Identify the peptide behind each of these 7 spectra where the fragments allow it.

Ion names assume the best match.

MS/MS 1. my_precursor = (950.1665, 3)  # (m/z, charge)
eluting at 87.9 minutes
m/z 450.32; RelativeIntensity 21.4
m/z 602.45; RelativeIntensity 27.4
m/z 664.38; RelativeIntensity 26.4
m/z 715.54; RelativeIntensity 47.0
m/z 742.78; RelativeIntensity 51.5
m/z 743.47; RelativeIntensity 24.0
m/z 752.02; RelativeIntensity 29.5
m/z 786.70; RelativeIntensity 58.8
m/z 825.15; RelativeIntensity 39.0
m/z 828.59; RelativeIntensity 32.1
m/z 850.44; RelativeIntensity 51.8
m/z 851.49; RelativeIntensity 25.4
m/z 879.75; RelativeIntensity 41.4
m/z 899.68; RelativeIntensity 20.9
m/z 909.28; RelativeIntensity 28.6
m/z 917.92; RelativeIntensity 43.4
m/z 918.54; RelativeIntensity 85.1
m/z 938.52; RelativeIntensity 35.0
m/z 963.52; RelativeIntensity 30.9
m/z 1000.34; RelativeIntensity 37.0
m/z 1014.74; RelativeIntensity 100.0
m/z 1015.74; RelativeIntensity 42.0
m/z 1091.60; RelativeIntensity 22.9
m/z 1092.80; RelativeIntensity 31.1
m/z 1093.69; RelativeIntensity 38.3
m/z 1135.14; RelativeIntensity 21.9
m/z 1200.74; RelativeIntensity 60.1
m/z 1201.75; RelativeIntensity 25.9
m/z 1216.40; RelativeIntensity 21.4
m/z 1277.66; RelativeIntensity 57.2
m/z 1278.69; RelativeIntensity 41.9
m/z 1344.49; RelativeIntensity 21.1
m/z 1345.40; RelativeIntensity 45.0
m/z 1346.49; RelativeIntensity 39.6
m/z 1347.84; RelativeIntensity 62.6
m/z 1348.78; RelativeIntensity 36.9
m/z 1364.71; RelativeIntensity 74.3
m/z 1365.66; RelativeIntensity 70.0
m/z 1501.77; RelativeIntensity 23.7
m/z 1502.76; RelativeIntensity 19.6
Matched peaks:
450.32 y4
664.38 y6
850.44 y8
963.52 y9
1091.60 y10
1277.66 y12
1364.71 y13
1501.77 y14
825.15 y15 2+
917.92 y17 2+
1216.40 y23 2+
602.45 b3
715.54 b4
828.59 b5
899.68 b6
1014.74 b7
1200.74 b9
1347.84 b10
786.70 b12 2+
879.75 b14 2+
1000.34 b16 2+
909.28 y17-H2O 2+ or y17-NH3 2+
851.49 y8 iso1
1015.74 b7 iso1
1201.75 b9 iso1
1278.69 y12 iso1
1348.78 b10 iso1
1365.66 y13 iso1
1502.76 y14 iso1
Possible identities:
1) [+304.2071]-LIALLAN[+0.9840]GEFHSGEQLGETLGMSR 99%

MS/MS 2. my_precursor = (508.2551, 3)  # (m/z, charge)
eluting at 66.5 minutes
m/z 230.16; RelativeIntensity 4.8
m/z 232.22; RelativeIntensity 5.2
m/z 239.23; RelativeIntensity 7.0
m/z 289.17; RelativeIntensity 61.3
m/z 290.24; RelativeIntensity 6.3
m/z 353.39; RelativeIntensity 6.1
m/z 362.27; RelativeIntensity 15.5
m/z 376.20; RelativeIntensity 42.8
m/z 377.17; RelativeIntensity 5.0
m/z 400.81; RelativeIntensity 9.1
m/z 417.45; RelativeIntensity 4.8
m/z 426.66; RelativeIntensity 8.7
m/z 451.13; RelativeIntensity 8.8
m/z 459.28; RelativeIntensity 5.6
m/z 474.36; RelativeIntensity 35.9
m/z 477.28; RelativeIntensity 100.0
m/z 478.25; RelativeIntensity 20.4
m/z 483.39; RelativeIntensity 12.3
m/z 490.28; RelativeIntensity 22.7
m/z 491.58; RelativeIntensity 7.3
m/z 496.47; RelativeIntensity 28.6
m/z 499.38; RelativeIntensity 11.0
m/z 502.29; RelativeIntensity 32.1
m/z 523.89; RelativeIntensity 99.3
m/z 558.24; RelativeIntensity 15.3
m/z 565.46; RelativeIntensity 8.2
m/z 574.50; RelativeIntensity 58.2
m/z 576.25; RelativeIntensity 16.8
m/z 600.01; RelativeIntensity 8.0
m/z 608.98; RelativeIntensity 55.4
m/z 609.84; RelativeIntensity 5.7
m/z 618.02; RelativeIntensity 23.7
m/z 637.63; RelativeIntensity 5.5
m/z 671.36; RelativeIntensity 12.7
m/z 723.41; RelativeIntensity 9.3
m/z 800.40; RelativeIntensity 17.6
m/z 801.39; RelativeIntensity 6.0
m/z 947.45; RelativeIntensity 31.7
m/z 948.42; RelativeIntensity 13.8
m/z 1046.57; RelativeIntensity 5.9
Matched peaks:
232.22 y2
289.17 y3
376.20 y4
477.28 y5
239.23 y5 2+
576.25 y6
723.41 y7
362.27 y7 2+
426.66 y8 2+
483.39 y9 2+
558.24 b5
671.36 b6
800.40 b7
400.81 b7 2+
947.45 b8
474.36 b8 2+
1046.57 b9
523.89 b9 2+
574.50 b10 2+
618.02 b11 2+
353.39 y7-H2O 2+
565.46 b10-H2O 2+
608.98 b11-H2O 2+
502.29 parent-H2O 3+
377.17 y4 iso1
478.25 y5 iso1
801.39 b7 iso1
948.42 b8 iso1
Possible identities:
1) SNQEVLEFVTSGGR 99%

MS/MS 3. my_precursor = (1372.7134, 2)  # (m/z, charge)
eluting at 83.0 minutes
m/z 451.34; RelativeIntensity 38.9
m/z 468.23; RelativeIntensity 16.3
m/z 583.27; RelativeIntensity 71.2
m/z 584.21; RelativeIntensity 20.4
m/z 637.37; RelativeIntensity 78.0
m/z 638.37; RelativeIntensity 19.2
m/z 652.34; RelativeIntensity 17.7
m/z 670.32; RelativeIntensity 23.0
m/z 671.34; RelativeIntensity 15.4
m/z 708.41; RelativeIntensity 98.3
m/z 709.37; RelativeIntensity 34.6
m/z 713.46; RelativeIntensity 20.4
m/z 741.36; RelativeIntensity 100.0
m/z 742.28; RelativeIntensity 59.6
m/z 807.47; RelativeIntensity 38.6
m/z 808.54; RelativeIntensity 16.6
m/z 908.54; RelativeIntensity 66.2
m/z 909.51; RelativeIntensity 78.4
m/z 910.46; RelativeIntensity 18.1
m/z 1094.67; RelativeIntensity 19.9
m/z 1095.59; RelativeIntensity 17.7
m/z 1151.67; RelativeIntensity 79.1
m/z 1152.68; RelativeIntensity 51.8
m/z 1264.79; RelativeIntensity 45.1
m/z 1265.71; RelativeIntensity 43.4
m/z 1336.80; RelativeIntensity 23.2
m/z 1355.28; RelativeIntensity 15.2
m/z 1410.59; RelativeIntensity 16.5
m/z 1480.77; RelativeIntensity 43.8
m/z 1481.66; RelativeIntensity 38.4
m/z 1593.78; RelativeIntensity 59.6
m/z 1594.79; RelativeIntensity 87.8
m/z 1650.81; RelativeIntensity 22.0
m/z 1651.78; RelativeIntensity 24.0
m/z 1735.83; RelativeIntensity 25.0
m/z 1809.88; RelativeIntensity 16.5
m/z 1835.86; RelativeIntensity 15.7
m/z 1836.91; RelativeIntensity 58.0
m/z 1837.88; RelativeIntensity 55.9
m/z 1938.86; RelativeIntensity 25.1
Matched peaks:
451.34 y1
637.37 y2
708.41 y3
807.47 y4
908.54 y5
1094.67 y6
1151.67 y7
1264.79 y8
1835.86 y15
468.23 b1
583.27 b2
670.32 b3
741.36 b4
909.51 b6
1480.77 b13
1593.78 b14
1650.81 b15
1836.91 b16
1735.83 y14-NH3
652.34 b3-H2O
713.46 a4
584.21 b2 iso1
638.37 y2 iso1
709.37 y3 iso1
742.28 b4 iso1
808.54 y4 iso1
910.46 b6 iso1
1152.68 y7 iso1
1265.71 y8 iso1
1481.66 b13 iso1
1651.78 b15 iso1
1837.88 b16 iso1
Possible identities:
1) [+304.2071]-YDSAPAT[-18.0106]DGSGTALGWTVAWK[+304.2071] 40%
2) [+304.2071]-YDSAPATDGSGT[-18.0106]ALGWTVAWK[+304.2071] 20%
3) [+304.2071]-YDSAPATDGS[-18.0106]GTALGWTVAWK[+304.2071] 15%
4) [+304.2071]-YDSAPATD[-18.0106]GSGTALGWTVAWK[+304.2071] 10%
Too few site-determining ions to place the modification firmly.

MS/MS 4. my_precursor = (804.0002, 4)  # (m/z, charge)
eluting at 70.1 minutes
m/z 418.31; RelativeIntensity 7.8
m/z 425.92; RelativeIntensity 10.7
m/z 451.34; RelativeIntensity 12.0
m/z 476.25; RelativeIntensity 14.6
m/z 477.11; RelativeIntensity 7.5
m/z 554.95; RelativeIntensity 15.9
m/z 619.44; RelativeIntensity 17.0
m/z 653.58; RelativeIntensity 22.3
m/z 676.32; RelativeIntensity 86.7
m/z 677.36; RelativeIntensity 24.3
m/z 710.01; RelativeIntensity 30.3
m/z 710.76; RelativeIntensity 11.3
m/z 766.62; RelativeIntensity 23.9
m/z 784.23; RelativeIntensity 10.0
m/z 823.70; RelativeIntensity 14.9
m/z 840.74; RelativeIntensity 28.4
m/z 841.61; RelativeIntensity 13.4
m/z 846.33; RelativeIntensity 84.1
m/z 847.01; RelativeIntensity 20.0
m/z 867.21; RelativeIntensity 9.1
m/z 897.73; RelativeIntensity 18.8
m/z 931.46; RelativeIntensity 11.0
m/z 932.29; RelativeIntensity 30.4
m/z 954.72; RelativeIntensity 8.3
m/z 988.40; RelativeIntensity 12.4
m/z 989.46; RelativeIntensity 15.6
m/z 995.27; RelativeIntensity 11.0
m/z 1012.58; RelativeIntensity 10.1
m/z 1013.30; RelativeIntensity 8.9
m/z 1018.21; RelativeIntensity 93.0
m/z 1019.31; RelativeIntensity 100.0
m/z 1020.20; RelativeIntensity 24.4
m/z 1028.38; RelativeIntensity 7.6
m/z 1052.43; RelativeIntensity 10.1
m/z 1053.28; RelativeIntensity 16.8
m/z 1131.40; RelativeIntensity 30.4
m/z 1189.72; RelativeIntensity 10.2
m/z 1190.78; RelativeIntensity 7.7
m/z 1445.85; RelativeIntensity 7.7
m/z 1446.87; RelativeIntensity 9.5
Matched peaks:
451.34 y1
676.32 y3
619.44 y5 2+
784.23 y8 2+
897.73 y10 2+
1131.40 y15 2+
418.31 b1
425.92 b2 2+
476.25 b3 2+
653.58 b7 2+
710.01 b8 2+
766.62 b9 2+
823.70 b10 2+
867.21 b11 2+
931.46 b12 2+
988.40 b13 2+
846.33 b15 3+
677.36 y3 iso1
Possible identities:
1) [+304.2071]-IK[+304.2071]TPSGLLINSELEK[+304.2071]PQK[+304.2071] selected as M+1 98%

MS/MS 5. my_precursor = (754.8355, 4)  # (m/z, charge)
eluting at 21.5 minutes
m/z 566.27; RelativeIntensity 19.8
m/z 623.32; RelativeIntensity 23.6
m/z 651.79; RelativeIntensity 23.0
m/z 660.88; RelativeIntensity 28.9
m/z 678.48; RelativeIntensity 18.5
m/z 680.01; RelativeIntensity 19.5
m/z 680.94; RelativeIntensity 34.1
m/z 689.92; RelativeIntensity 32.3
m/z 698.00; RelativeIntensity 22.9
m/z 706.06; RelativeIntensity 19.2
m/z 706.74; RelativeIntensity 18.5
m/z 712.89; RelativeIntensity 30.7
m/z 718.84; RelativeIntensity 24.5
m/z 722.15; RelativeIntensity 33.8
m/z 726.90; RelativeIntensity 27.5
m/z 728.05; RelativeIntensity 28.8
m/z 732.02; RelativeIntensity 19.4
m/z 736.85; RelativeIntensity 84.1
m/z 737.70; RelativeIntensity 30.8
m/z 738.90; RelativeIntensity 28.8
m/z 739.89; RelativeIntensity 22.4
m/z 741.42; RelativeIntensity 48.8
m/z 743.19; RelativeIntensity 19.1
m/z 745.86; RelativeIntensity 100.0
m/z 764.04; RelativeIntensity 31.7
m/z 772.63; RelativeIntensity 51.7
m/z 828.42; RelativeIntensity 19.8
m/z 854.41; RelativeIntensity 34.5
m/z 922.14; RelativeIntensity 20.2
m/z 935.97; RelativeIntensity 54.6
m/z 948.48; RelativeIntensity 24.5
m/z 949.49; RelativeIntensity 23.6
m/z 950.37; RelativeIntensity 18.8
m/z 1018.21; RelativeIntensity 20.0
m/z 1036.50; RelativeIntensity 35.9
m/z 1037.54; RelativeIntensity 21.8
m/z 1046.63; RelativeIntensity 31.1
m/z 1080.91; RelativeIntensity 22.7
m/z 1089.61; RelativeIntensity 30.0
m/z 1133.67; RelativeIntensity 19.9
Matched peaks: none
Possible identities: unassigned

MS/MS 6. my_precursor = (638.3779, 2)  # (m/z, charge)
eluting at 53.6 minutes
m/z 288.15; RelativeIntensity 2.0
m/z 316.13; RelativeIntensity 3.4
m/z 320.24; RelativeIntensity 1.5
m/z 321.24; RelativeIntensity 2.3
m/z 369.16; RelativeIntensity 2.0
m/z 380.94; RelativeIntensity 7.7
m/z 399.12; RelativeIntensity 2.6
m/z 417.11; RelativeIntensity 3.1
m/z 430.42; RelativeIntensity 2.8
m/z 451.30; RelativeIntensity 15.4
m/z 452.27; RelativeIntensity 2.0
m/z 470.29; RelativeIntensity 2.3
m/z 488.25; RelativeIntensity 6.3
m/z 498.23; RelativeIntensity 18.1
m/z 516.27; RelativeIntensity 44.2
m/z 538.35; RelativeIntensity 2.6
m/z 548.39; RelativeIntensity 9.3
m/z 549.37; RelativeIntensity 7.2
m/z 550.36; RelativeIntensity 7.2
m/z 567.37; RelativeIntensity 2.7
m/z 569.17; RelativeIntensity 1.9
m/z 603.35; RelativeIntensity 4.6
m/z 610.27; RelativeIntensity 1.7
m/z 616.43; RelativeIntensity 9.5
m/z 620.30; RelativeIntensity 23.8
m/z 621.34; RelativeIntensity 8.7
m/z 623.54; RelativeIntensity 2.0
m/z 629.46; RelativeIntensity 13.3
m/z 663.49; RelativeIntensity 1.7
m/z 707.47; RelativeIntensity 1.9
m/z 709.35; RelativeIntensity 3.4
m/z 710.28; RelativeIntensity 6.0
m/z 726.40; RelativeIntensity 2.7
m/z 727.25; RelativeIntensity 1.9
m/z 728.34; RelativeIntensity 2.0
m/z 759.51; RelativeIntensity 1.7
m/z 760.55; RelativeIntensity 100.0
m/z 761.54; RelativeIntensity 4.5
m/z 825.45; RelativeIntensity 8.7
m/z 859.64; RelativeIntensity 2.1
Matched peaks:
451.30 y1
550.36 y2
663.49 y3
760.55 y4
380.94 y4 2+
859.64 y5
430.42 y5 2+
538.35 y7 2+
288.15 b3
417.11 b4
516.27 b5
726.40 b7
825.45 b8
399.12 b4-H2O
498.23 b5-H2O
488.25 a5
629.46 parent-H2O 2+
452.27 y1 iso1
761.54 y4 iso1
Possible identities:
1) AESEVPIVK[+304.2071] 99%

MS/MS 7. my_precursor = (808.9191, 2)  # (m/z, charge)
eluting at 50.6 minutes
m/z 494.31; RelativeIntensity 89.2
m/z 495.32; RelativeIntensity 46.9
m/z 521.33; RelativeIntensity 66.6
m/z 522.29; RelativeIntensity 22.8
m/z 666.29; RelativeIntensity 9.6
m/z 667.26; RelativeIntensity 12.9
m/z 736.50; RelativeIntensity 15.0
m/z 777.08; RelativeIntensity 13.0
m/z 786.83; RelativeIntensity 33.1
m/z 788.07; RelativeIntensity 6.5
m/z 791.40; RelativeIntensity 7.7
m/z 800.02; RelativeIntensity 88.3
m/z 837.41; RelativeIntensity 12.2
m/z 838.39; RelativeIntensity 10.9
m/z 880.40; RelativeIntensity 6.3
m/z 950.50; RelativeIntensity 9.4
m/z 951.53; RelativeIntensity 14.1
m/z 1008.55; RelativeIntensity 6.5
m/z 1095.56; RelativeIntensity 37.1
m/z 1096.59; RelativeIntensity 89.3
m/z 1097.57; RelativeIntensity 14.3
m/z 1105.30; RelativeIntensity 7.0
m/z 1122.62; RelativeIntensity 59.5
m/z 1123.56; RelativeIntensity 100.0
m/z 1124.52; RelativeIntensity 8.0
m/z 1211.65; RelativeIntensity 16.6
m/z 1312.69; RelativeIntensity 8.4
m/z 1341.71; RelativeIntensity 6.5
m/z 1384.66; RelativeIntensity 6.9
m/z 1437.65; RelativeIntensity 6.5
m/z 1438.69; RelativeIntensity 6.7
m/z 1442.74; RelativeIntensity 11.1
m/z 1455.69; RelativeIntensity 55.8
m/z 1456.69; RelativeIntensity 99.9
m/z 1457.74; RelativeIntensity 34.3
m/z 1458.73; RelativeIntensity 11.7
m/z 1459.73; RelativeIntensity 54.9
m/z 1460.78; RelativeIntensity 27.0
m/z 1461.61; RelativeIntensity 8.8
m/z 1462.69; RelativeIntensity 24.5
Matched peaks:
494.31 y4
666.29 y6
880.40 y8
1008.55 y9
1095.56 y10
521.33 b2
736.50 b4
837.41 b5
950.50 b6
1122.62 b8
1312.69 a10
522.29 b2 iso1
Possible identities:
1) [+304.2071]-TDSQTIGDFATR selected as M+1 99%

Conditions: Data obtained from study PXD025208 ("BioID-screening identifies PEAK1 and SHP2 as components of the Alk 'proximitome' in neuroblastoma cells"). Organism(s): Homo sapiens. The study used BioID proximity labelling to identify proteins near the receptor tyrosine kinase ALK in neuroblastoma cells. Cells expressing inducible ALK-BirA* fusions were stimulated with ALKAL ligands with or without the ALK inhibitor lorlatinib. Biotinylated proteins were pulled down and quantified by TMT multiplexing. Proteolytic enzyme: trypsin. Note that the data were acquired on Orbitrap Fusion Lumos with CID fragmentation. Low-resolution MS/MS; allow 0.5 m/z on fragment masses.